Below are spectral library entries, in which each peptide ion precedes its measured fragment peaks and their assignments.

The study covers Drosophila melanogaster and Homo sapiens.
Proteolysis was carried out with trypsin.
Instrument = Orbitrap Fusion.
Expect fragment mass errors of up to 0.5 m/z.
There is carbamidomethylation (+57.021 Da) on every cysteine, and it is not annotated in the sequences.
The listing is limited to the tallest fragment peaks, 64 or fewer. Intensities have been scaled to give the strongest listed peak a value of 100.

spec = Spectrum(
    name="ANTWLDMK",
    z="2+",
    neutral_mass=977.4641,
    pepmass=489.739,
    peak_list=[(278.17, 100, "y2"), (694.28, 64), (506.21, 58, "y4"), (186.11, 50, "b2"), (793.26, 47, "y6"), (147.20, 44, "y1"), (129.16, 41, "y1-H2O"), (692.26, 41, "y5"), (393.18, 37, "y3"), (127.16, 34), (169.10, 31, "b2-NH3"), (159.12, 31, "Imm-W"), (130.15, 30), (260.13, 29, "y2-H2O"), (141.12, 28), (445.35, 27), (258.17, 26), (880.34, 25), (187.09, 24), (288.15, 22), (432.39, 21), (794.22, 20, "y6 iso1"), (428.09, 18), (157.12, 17), (120.13, 17), (533.32, 16), (435.13, 16), (693.24, 16, "y5 iso1"), (136.10, 16), (270.16, 15, "b3-NH3"), (410.13, 14), (507.20, 14, "y4 iso1"), (226.17, 13), (287.15, 13, "b3"), (516.20, 13), (415.20, 13), (286.17, 13), (279.16, 12), (158.12, 12), (364.10, 12), (494.26, 11), (185.26, 11), (623.26, 11), (170.08, 11), (269.16, 10, "b3-H2O"), (331.23, 10), (472.30, 10), (384.18, 10), (201.14, 10), (242.19, 10), (422.71, 9), (225.19, 9), (795.31, 9), (132.15, 9), (216.14, 9), (261.10, 9), (241.18, 9), (385.17, 9), (355.18, 8), (175.19, 8), (199.18, 7), (215.18, 7), (394.20, 7, "y3 iso1"), (357.14, 7)]
)
P(correct): 0.99

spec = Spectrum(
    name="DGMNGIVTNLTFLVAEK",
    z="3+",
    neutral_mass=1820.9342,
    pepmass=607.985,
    peak_list=[(706.23, 100, "y6"), (807.28, 82, "y7"), (347.12, 55, "y3"), (446.13, 52, "y4"), (559.19, 45, "y5"), (560.11, 38), (808.25, 36, "y7 iso1"), (130.01, 34, "y1-NH3"), (120.07, 33, "Imm-F"), (285.06, 30), (588.04, 29, "b6"), (571.12, 28, "b6-NH3"), (173.03, 25, "b2"), (276.12, 22, "y2"), (707.22, 21, "y6 iso1"), (258.05, 21, "y2-H2O"), (461.13, 19, "y8^2"), (147.04, 19, "y1"), (920.42, 18, "y8"), (458.00, 18, "b5-NH3"), (201.01, 17), (185.07, 16), (362.16, 16), (543.06, 16), (172.04, 16), (687.10, 16, "b7"), (198.00, 14), (216.10, 14), (129.08, 14, "y1-H2O"), (249.08, 14), (902.26, 14, "b9"), (284.08, 14), (221.07, 13), (475.03, 13, "b5"), (532.32, 13), (1135.43, 12, "y10"), (885.20, 12), (671.09, 12), (385.24, 12), (1118.57, 12), (171.11, 12), (233.11, 12), (1034.42, 11, "y9"), (261.01, 11), (598.45, 11), (360.09, 11), (428.25, 11), (348.06, 11), (581.69, 11), (404.17, 11, "y7^2"), (371.08, 10), (456.18, 10), (315.10, 10), (210.08, 10), (670.07, 10), (170.05, 10), (213.11, 10), (200.06, 10), (485.26, 10), (329.17, 10), (669.07, 9), (550.62, 9), (304.04, 9, "b3"), (1117.43, 9)]
)
P(correct): 0.99

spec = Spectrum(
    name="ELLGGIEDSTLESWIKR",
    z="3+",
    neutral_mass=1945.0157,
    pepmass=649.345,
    peak_list=[(796.00, 100, "y14^2"), (215.14, 91, "a2"), (186.08, 56), (852.57, 53, "y15^2"), (682.35, 46, "y11^2"), (771.31, 43), (884.42, 41), (243.10, 40, "b2"), (767.49, 34, "y13^2"), (158.04, 28, "y1-NH3"), (301.04, 27), (885.39, 26), (818.38, 26, "y6"), (228.11, 23), (175.07, 23, "y1"), (689.30, 22, "y5"), (796.89, 21), (129.11, 21), (197.09, 19), (673.46, 19), (120.07, 18), (445.22, 18), (544.25, 17), (931.38, 17, "y7"), (997.57, 17), (657.25, 16), (143.08, 16), (1032.45, 16, "y8"), (1113.51, 15), (786.88, 15), (617.86, 15, "y10^2"), (1112.55, 15), (560.32, 15, "y9^2"), (819.30, 15, "y6 iso1"), (332.22, 14), (683.46, 14), (216.12, 14), (536.02, 14), (739.32, 14, "y12^2"), (853.26, 14), (313.20, 14), (772.31, 14), (187.08, 13), (440.22, 13), (527.24, 13), (199.18, 13), (225.04, 13, "b2-H2O"), (416.28, 13, "y3"), (738.63, 13), (171.06, 12), (169.06, 12), (136.09, 12), (303.15, 12, "y2"), (452.08, 12), (414.13, 12, "b8^2"), (585.25, 12, "y4-NH3"), (341.18, 12), (159.02, 12, "Imm-W"), (491.74, 12), (584.34, 12, "y4-H2O"), (1033.34, 12, "y8 iso1"), (1120.39, 11), (754.43, 11), (643.51, 11, "prec-H2O^3")]
)
P(correct): 0.99